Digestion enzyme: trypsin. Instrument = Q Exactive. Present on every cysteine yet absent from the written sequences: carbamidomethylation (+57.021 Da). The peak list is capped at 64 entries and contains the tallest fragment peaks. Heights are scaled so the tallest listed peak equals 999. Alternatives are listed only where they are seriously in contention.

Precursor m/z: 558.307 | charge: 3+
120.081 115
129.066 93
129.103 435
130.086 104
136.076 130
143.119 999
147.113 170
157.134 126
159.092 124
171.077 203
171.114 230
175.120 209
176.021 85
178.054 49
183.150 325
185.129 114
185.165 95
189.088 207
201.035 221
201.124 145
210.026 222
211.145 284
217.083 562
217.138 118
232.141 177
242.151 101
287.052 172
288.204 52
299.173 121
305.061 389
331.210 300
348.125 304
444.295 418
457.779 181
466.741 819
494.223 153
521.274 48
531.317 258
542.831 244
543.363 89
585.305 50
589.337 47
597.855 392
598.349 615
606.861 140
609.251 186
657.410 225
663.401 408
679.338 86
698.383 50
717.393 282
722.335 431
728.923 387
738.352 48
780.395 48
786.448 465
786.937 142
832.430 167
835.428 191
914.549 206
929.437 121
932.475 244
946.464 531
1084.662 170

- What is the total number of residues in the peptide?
  Number of residues: 15.

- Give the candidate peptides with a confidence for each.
  TDMLQGLKENVIVGR [0.99]

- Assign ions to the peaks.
  y1: 175.120
a2: 189.088
b2: 217.083
y2: 232.141
int(LQG): 299.173
y3: 331.210
b3: 348.125
y4: 444.295
y8++: 457.779
y10++: 542.831
y5: 543.363
y11-H2O++: 597.855
y11-NH3++: 598.349
y11++: 606.861
y6: 657.410
y12++: 663.401
y13++: 728.923
y7: 786.448
y8: 914.549
y10: 1084.662
Likely interfering peptide: GINDWGDLVK (2+), giving y1 147.113, b2 171.114, y5 531.317, y6 717.393, y7 832.430, y8 946.464